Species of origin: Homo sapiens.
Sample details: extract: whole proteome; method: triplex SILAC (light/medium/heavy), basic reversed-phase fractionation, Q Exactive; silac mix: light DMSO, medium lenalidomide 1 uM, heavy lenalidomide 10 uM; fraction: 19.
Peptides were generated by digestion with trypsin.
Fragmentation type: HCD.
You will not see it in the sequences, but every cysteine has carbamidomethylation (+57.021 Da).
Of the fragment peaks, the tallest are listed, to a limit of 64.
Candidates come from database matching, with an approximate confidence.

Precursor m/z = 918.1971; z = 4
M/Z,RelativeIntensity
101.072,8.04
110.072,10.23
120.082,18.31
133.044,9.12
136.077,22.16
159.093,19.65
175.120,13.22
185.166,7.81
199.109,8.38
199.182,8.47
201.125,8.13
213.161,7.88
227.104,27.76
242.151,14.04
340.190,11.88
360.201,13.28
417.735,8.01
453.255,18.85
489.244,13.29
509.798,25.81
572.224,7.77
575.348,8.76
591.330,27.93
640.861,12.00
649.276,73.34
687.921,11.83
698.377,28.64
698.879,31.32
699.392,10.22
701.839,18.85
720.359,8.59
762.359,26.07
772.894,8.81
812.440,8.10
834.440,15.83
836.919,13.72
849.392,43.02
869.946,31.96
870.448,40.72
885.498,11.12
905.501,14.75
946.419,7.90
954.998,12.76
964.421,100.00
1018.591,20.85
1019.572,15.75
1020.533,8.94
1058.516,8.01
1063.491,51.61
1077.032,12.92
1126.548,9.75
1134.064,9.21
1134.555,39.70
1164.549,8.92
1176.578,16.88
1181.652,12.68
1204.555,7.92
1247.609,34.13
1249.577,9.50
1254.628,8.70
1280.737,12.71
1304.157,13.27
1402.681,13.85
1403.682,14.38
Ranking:
- LAHREQVALYVDLDDVAEDDPELVDSICENAR: 99%
Mods: only the fixed ones; Molecular formula: C155H245N43O58S; Calculated mass: 3668.7264 Da; Error: +8.9 ppm; Cleavages seen: 20 of 31; Observed mass: 3668.759 Da; Order not fixed by the main ion series: L1-V7, L13-D14, V16-A17, E18-D19, P21-E22, N30-A31
Annotation:
y(1)	175.120
y(3)	360.201
y(4)	489.244
y(5)	649.276
y(6)	762.359
y(7)	849.392
y(8)	964.421
y(9)	1063.491
y(10)	1176.578
y(12)	1402.681
y(12) 2+	701.839
b(7) 2+	417.735
b(8)	905.501
b(8) 2+	453.255
b(9)	1018.591
b(9) 2+	509.798
b(10)	1181.652
b(10) 2+	591.330
b(11)	1280.737
b(11) 2+	640.861
b(12) 2+	698.377
b(14) 2+	812.440
b(15) 2+	869.946
b(17) 2+	954.998
b(19) 2+	1077.032
b(20) 2+	1134.555
b(22) 2+	1247.609
b(23) 2+	1304.157
y(8)-H2O	946.419
internal LV-CO	185.166
internal PE-CO	199.109
internal SI	201.125
internal LV	213.161
internal PE	227.104
internal PEL	340.190
immonium Q	101.072
immonium H	110.072
immonium C(cam)	133.044
immonium Y	136.077
b(12) 2+ isotope	698.879
b(15) 2+ isotope	870.448
y(12) isotope	1403.682